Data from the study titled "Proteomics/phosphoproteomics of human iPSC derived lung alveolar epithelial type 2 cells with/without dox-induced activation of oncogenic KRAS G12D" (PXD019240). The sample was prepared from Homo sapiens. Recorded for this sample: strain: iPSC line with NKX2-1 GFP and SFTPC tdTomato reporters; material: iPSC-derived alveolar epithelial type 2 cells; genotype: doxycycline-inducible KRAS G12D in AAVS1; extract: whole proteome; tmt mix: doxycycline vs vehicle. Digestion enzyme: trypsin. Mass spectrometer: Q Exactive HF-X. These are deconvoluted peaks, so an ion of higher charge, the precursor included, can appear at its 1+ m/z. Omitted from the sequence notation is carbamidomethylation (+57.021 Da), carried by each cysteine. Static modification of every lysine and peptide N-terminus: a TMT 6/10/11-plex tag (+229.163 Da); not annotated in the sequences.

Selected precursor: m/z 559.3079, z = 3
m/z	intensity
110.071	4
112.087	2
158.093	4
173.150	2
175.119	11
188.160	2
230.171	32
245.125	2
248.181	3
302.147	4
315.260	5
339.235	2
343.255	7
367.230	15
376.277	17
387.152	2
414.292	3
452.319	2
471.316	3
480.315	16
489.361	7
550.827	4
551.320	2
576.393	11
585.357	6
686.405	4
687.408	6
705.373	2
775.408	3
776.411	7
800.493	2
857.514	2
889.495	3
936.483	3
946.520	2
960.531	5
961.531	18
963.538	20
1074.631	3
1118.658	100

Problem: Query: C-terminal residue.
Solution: K (lysine).

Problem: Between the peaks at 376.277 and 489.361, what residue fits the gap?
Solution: They sit 113.084 apart, and that matches leucine or isoleucine (L/I) (residue mass 113.084).

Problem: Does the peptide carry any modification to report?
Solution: Yes (oxidation on M8).

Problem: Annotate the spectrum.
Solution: 376.277 y_1 +K, 489.361 y_2 +L, 576.393 y_3 +S, 367.230 b_1 +H, 480.315 b_2 +L, 339.235 a_1, 452.319 a_2, 387.152 PSSD internal, 110.071 immonium H, 230.171 tag ion

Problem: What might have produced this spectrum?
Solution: HLPSSDSM[+15.9949]SLK, 0.99